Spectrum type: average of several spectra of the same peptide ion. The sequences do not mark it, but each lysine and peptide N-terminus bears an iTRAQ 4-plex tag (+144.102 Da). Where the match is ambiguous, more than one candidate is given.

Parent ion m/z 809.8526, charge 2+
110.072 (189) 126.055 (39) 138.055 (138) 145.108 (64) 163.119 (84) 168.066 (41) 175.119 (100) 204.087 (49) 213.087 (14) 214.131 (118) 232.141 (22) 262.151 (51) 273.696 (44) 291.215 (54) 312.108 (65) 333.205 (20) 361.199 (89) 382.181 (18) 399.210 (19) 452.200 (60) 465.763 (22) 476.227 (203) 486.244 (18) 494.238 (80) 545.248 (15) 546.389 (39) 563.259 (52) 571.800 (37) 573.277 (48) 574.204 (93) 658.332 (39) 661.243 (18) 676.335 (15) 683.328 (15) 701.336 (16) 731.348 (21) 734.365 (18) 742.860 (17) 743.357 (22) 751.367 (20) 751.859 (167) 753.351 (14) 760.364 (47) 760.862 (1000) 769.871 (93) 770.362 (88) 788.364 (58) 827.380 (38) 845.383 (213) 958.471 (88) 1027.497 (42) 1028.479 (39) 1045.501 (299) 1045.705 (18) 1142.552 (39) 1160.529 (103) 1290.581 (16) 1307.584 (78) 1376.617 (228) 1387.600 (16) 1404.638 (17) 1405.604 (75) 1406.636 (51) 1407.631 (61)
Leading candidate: S(ph)FDSLGSQSSHSR
Estimated probability: 99%
Mods: phosphorylation on S1
Theoretical neutral mass: 1617.6906 Da
Intensity explained: 63%
Bond coverage: 12 of 12
Source protein: Rho guanine nucleotide exchange factor 7 (Arhgef7, Q9ES28)
Location: 132-144
Taxon: Mus musculus
Identified fragments: immonium H = 110.07, tag ion = 145.11, y1 = 175.12, y2 = 262.15, b1 = 312.11, b2-H3PO4 = 361.20, y3-NH3 = 382.18, y3 = 399.21, b3-H3PO4 = 476.23, y4 = 486.24, b4-H3PO4 = 563.26, y5 = 573.28, b3 = 574.20, b4 = 661.24, b5-H3PO4 = 676.34, y6-H2O = 683.33, y6 = 701.34, parent-H3PO4++ = 760.86, y7-H2O = 770.36, y7 = 788.36, y8-H2O = 827.38, y8 = 845.38, y9 = 958.47, y10-H2O = 1027.50, y10-NH3 = 1028.48, y10 = 1045.50, y11 = 1160.53, y12-NH3 = 1290.58, y12 = 1307.58

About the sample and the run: Organism of origin: Mus musculus. Fragmentation mode: HCD.